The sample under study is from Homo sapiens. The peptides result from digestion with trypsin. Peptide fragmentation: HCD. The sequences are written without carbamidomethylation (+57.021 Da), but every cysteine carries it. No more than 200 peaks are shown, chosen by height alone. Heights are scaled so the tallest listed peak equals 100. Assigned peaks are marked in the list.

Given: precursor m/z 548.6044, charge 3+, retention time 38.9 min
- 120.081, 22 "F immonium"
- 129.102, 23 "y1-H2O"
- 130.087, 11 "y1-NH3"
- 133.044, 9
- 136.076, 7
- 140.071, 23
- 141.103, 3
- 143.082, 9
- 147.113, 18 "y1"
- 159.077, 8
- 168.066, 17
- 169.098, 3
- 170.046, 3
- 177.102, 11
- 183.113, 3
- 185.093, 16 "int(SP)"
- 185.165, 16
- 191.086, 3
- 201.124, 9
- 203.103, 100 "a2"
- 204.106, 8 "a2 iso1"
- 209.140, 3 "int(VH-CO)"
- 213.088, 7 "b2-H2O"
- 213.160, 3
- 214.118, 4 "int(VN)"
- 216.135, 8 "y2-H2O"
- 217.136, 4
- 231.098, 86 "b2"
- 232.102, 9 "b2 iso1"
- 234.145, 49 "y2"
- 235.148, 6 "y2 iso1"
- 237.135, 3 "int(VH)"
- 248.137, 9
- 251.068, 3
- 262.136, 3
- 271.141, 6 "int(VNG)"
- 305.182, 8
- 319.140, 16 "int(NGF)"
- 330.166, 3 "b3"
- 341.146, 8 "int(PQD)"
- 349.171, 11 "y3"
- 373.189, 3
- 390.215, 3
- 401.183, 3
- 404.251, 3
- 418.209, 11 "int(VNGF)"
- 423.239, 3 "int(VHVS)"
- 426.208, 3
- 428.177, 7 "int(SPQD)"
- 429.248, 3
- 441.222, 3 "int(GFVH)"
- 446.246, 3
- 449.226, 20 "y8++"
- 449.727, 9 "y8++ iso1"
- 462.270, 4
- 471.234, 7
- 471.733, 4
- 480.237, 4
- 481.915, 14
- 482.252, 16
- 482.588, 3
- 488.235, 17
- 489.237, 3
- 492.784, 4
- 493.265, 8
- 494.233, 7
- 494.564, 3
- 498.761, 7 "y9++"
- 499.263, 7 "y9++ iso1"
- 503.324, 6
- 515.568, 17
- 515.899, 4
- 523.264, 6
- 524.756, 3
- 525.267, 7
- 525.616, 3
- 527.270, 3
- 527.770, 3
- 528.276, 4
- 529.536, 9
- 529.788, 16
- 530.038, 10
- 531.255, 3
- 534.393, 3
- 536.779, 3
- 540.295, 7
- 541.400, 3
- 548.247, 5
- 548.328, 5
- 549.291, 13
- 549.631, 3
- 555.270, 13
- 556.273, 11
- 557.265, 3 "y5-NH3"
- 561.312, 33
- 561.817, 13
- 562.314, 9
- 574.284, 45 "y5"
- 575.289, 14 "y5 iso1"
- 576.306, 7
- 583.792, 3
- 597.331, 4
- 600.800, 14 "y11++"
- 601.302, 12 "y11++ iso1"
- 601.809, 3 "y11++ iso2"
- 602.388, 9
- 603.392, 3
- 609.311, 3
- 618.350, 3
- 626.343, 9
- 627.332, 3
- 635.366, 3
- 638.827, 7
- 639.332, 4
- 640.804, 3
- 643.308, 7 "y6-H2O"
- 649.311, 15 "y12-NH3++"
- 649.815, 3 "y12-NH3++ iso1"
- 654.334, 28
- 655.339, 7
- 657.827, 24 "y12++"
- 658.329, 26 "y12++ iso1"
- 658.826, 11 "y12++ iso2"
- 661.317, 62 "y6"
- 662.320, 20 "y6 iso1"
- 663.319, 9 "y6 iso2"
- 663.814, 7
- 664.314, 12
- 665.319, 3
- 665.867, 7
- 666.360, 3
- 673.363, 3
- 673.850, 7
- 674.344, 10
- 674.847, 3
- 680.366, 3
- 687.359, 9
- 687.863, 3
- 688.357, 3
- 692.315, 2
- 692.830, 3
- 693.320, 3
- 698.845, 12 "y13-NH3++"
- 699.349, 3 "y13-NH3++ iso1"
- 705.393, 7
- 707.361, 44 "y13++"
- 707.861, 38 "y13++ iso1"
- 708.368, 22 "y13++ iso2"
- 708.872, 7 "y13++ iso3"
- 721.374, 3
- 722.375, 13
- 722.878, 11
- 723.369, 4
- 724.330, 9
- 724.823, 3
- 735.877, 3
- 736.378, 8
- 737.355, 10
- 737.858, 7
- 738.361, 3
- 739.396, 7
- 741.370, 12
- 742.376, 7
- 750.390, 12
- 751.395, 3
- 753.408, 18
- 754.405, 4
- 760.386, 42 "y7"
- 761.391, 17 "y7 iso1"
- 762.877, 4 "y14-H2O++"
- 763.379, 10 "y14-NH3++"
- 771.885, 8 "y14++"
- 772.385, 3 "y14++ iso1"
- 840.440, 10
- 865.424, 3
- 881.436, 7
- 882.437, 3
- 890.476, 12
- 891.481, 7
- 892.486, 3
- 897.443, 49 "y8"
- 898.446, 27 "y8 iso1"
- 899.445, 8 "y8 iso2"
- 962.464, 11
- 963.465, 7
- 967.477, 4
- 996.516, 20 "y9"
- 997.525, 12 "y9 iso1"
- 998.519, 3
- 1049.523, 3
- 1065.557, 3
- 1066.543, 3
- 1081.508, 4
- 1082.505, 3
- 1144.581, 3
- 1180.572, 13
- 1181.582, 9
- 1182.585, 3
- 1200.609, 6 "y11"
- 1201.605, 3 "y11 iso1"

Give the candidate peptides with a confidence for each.
TEVNGFVHVSPQDSK, probability 99%

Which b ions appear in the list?
b2 and b3.

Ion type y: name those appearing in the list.
y1, y2, y3, y5, y6, y7, y8, y9, y11, y12, y13 and y14.

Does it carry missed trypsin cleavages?
No missed sites.